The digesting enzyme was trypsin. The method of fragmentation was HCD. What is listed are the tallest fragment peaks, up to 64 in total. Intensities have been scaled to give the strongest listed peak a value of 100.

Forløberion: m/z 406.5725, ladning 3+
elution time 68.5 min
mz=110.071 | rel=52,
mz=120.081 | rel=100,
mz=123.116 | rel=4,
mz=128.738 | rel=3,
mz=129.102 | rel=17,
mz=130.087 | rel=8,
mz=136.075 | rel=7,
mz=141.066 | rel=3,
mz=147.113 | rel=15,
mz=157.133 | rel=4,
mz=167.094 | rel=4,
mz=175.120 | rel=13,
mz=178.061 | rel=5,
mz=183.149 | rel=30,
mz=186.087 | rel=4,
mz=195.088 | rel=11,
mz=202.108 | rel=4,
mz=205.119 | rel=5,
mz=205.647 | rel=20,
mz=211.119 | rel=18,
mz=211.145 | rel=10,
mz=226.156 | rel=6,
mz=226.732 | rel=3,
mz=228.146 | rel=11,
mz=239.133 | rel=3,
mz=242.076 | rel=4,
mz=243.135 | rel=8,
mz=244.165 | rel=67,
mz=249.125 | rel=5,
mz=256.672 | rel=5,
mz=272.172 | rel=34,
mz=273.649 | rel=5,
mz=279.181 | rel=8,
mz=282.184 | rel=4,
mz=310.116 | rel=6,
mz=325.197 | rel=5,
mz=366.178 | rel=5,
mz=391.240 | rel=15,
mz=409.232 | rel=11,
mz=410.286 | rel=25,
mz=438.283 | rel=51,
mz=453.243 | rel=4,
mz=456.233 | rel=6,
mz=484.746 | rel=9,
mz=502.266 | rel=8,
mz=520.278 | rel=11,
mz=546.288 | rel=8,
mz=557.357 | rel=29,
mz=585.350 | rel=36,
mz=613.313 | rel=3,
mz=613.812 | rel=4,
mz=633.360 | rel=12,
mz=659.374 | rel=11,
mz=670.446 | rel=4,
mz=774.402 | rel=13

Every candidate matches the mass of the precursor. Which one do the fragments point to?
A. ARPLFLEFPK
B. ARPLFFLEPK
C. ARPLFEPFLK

Pick A, ARPLFLEFPK.

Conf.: 99%
Assignments:
mz,ion
147.11,y1
244.17,y2
391.24,y3
520.28,y4
633.36,y5
228.15,b2
325.20,b3
438.28,b4
585.35,b5
129.10,y1-18
130.09,y1-17
226.16,y2-18
502.27,y4-18
211.12,b2-17
410.29,a4
557.36,a5
183.15,int PL-28
211.15,int PL
243.14,int LE
120.08,Imm-F